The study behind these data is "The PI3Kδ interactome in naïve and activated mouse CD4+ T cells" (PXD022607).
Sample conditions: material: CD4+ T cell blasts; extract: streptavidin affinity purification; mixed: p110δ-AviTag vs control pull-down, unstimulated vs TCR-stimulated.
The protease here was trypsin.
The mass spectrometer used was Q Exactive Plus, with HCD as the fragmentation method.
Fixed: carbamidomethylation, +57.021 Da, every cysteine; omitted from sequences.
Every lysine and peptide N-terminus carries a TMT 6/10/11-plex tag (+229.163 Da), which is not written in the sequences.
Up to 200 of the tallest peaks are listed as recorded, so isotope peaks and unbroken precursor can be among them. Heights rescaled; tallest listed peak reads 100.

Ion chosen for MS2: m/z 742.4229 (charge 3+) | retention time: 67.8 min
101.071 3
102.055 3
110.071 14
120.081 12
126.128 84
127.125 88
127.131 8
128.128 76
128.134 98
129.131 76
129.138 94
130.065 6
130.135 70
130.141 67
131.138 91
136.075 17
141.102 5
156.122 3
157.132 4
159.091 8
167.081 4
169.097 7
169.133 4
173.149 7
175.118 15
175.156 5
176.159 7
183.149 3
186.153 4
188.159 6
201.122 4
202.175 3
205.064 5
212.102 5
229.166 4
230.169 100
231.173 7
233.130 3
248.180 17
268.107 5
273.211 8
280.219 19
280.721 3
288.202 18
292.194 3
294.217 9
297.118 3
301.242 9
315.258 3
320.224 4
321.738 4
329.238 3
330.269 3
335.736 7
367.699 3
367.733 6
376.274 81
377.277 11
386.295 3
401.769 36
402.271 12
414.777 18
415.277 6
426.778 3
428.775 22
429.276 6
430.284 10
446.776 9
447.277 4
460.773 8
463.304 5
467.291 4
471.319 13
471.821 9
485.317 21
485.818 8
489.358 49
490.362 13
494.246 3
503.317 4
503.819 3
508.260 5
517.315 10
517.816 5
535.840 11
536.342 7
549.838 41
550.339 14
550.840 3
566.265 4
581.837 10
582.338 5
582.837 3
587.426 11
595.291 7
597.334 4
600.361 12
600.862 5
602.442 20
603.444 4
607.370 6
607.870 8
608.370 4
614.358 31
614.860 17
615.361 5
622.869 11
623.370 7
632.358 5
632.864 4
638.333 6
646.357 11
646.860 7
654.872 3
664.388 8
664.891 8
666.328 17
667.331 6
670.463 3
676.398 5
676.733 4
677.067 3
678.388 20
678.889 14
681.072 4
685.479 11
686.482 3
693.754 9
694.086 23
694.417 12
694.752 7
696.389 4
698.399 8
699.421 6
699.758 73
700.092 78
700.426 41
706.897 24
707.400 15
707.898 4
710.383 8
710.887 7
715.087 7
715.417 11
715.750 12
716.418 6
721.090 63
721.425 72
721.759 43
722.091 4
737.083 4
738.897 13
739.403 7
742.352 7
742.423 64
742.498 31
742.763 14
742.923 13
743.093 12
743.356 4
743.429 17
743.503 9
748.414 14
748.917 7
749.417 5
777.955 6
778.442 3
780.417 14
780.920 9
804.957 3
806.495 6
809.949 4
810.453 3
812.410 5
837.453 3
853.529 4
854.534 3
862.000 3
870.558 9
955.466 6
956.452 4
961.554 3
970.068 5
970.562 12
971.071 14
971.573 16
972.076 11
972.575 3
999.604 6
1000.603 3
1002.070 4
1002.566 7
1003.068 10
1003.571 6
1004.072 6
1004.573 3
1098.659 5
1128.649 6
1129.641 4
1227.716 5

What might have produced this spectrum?
KM[Oxidation]WLEEQGM[Oxidation]ILK, probability 99%

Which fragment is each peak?
tag ion at 230.169, reporter ion at 128.134, reporter ion at 129.138, reporter ion at 131.138, reporter ion at 127.125, reporter ion at 126.128, y1 at 376.274, reporter ion at 128.128, reporter ion at 129.131, p-CH4SO³⁺ isotope at 721.425, reporter ion at 130.135, reporter ion at 130.141, p³⁺ at 742.423, p-CH4SO³⁺ at 721.090, y2 at 489.358, p-CH4SO³⁺ 2nd isotope at 721.759, y5-CH4SO at 742.498, y3 at 602.442, p³⁺ 3rd isotope at 743.429, p³⁺ isotope at 742.763, b8²⁺ at 738.897, y2 isotope at 490.362, p³⁺ 2nd isotope at 743.093, b6²⁺ at 646.357, b1 at 587.426, y1 isotope at 377.277, y4-CH4SO at 685.479, b4²⁺ at 517.315, b5²⁺ at 581.837, b1²⁺ at 294.217, y6-CH4SO at 870.558, reporter ion at 127.131, b7²⁺ at 710.383, imm. W at 159.091, b3²⁺ at 460.773, b7²⁺ isotope at 710.887, tag ion isotope at 231.173, b8²⁺ isotope at 739.403, b6²⁺ isotope at 646.860, y8-CH4SO at 1128.649, y7-CH4SO at 999.604, y5 at 806.495, b2²⁺ at 367.733, b6-CH4SO at 1227.716, b5²⁺ isotope at 582.338, b4²⁺ isotope at 517.816, b9²⁺ at 812.410, y3 isotope at 603.444, p-CH4SO³⁺ 3rd isotope at 722.091, imm. E at 102.055, b2-CH4SO at 670.463, b5²⁺ 2nd isotope at 582.837, y7-CH4SO isotope at 1000.603, y4-CH4SO isotope at 686.482, imm. Q at 101.071

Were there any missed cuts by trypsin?
Total missed: 1 (after K1).

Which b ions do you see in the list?
b1, b2, b3, b4, b5, b6, b7, b8 and b9.

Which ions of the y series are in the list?
y1, y2, y3 and y5.

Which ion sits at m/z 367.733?
The identity of the m/z 367.733 peak is b2²⁺: the first 2 residues (KM), charge 2+.